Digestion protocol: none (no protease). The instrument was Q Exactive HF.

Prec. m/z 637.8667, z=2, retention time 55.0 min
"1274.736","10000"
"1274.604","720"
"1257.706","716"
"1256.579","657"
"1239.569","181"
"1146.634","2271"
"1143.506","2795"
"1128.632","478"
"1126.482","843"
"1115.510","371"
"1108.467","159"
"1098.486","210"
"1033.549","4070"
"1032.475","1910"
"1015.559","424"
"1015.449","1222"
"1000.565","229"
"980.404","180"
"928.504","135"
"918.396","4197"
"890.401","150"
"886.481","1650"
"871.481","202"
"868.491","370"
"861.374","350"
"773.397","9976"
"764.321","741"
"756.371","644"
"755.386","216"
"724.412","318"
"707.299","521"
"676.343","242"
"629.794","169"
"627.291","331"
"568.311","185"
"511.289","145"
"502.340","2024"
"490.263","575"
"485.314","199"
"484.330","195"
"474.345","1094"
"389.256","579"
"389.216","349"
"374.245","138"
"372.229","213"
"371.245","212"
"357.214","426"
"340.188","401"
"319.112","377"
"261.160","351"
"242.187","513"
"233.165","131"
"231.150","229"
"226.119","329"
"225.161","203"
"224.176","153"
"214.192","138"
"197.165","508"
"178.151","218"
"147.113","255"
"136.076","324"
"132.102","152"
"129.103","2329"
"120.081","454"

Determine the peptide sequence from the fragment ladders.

The 2+ precursor at m/z 637.8667 corresponds to a neutral mass of 1273.719 Da.

The y series is read from the C-terminus and starts from water plus a proton (19.018):
y1 147.113: +128.095 = K
y3 389.216: +242.103 = a gap that fits N + Q (order open)
y4 490.263: +101.047 = T
y5 676.343: +186.080 = W
y6 773.397: +97.054 = P
y7 886.481: +113.084 = L/I
y8 1033.549: +147.068 = F
y9 1146.634: +113.085 = L/I
Delta (MH+ - last y): 128.09 = K

The b ions, taken from the N-terminus, build up from a proton (1.007):
b2 242.187: +241.180 = a gap that fits K + L/I (order open)
b3 389.256: +147.069 = F
b4 502.340: +113.084 = L/I
b 1000.565: +498.225 = a gap, not read here
b 1128.632: +128.067 = Q
Gap from the last b ion to MH+ - H2O: 128.08 = K

b 1000.565 plus y 389.216 differs from the neutral mass plus two protons by 114.05 = N

Sequence matched: KLFIPWTNQK (theoretical mass 1273.718 Da). The steps do not tell L from I, so the letters chosen there are not shown by the ladders.

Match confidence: 0.99
Annotation:
120.08  F immonium
129.10  y1-H2O
147.11  y1
214.19  a2
224.18  b2-H2O
225.16  b2-NH3
233.17  internal LF-CO
242.19  b2
261.16  internal LF
371.25  b3-H2O
372.23  b3-NH3
374.25  internal LFI
389.22  y3
389.26  b3
474.35  a4
484.33  b4-H2O
485.31  b4-NH3
490.26  y4
502.34  b4
627.29  internal PWTNQ
676.34  y5
755.39  y6-H2O
756.37  y6-NH3
773.40  y6
886.48  y7
1000.57  b8
1033.55  y8
1128.63  b9
1146.63  y9
1274.74  precursor